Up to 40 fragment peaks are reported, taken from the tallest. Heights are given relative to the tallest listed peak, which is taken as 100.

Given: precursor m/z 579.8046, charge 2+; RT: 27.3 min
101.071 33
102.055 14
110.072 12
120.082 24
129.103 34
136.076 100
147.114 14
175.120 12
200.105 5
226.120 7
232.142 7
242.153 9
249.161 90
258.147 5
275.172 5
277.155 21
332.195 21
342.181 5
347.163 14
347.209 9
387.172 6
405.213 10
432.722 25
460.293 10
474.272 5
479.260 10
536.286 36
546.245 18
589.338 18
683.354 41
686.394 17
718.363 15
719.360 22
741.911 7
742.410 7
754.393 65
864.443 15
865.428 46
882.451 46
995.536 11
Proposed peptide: YLQAFGFGQK
Probability: 0.99
Next best: none
Chemical formula: C56H79N13O14; Theoretical neutral mass: 1157.5869 Da; Precursor error: +6.6 ppm; Bonds covered: 9 of 9; Source protein: Penicillin binding protein transpeptidase domain (DEACI_0195, A0A8S0WQV9); Protein positions: 374-383; Neutral mass: 1157.595 Da; Order not fixed by the main ion series: none
Matched peaks: imm(Q) (101.071); imm(F) (120.082); y1-18 (129.103); imm(Y) (136.076); y1 (147.114); internal QA (200.105); internal LQ (242.153); a2 (249.161); y2-17 (258.147); y2 (275.172); b2 (277.155); y3 (332.195); y6^2 (342.181); b3 (405.213); y4 (479.260); y5 (536.286); y6 (683.354); y7 (754.393); y8-17 (865.428); y8 (882.451); y9 (995.536)

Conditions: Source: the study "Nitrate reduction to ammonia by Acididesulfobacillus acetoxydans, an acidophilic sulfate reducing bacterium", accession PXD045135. The sample derives from Acididesulfobacillus acetoxydans. Sample details: strain: DSM 29876; material: cells; medium: anoxic basal medium with glycerol and yeast extract; time: mid-exponential phase; treatment: nitrate as electron acceptor (20 mM nitrate). The sample was digested using trypsin. Instrument: Orbitrap Exploris 480; fragmentation: HCD.